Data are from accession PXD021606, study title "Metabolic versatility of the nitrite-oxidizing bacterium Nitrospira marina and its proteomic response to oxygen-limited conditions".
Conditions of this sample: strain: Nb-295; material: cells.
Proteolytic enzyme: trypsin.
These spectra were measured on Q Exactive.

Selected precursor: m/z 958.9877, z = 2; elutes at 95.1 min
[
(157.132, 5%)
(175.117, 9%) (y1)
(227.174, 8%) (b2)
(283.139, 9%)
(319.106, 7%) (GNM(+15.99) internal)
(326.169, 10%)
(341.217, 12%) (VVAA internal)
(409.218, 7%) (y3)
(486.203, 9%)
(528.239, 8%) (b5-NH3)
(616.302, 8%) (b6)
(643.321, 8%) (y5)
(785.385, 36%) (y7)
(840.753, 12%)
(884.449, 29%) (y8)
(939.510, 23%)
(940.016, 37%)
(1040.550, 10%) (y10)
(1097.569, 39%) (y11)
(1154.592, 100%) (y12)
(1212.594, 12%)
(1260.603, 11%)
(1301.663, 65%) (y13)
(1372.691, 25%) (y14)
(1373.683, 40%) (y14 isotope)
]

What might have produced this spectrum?
ILGNM(+15.99)AFGGGVVAAYAAYR (firm, 99%)